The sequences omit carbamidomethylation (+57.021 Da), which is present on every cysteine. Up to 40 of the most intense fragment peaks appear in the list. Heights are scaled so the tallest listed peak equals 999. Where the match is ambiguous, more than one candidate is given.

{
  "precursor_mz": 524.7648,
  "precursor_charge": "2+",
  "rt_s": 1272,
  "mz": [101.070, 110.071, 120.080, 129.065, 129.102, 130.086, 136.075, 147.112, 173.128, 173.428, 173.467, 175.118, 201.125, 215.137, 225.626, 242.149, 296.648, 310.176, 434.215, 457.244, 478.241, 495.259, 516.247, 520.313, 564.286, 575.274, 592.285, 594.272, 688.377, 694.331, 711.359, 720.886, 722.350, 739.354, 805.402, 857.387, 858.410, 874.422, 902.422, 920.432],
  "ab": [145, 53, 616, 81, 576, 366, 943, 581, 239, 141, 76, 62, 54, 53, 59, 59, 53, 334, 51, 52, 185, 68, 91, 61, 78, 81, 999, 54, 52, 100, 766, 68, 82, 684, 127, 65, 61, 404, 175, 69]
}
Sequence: RGTYNFYK, highly likely, 95%
Modifications: none
Chemical formula: C49H69N13O13
Precursor mass error: +1.2 ppm
Intensity explained: 78%
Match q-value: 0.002
From protein: Nicotinate-nucleotide--dimethylbenzimidazole phosphoribosyltransferase (cobT, D5REF1)
Location: 137-144
Measured neutral mass: 1047.515 Da
Peak labels: y1 +K at 147.112; y2 +Y at 310.176; y3 +F at 457.244; b4 at 478.241; b5 +N at 592.285; b5^2+ at 296.648; b6 +F at 739.354; b7 +Y at 902.422; y1-H2O at 129.102; y1-NH3 at 130.086; y7-H2O at 874.422; a5 at 564.286; a6 at 711.359; precursor-NH3^2+ at 516.247; imm(F) at 120.080; imm(Y) at 136.075

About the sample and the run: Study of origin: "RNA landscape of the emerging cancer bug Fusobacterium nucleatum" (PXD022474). Species of origin: Fusobacterium nucleatum subsp. nucleatum ATCC 23726. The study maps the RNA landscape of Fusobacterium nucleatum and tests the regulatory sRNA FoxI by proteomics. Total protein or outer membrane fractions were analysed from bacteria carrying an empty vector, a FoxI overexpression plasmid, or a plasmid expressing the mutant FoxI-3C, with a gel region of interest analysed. Conditions of this sample: strain: ATCC 23726. The proteins were cleaved with trypsin. Acquired on Orbitrap Fusion with HCD.